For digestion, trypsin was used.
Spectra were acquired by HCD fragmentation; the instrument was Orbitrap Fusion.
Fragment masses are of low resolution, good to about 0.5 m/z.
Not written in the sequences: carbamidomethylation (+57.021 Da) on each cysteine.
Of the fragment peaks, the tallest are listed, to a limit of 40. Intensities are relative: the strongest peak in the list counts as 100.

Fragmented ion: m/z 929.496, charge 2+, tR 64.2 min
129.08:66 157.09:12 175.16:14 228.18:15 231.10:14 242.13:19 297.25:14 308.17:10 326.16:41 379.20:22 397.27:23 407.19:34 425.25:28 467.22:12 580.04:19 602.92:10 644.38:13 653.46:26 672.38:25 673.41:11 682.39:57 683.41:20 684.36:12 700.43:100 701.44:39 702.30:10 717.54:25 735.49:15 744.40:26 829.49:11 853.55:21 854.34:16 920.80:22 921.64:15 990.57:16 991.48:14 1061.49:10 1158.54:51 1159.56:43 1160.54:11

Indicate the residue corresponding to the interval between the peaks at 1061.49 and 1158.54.
Measured gap 97.05 versus residue mass 97.05: a match to proline (P).

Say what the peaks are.
y1+ +R = 175.16, y9++ = 467.22, y10+ +G = 990.57, y11+ +A = 1061.49, y12+ +P = 1158.54, y12++ = 580.04, y13++ +F = 653.46, y14++ +K = 717.54, b3+ +[-17.0265]-QLT = 326.16, b4+ +V = 425.25, b6+ +KF = 700.43, y1-H2O+ = 157.09, y2-H2O+ = 228.18, y13-H2O++ = 644.38, b3-H2O+ = 308.17, b4-H2O+ = 407.19, b6-H2O+ = 682.39, a4+ = 397.27, a6+ = 672.38, precursor-H2O++ = 920.80, b6+ isotope = 701.44, y12+ isotope = 1159.56

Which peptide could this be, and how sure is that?
[-17.0265]-QLTVKFPAGTTQAQASAR [firm, 99%]

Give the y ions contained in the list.
y1, y9, y10, y11, y12, y13 and y14.

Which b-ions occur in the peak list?
b3, b4 and b6.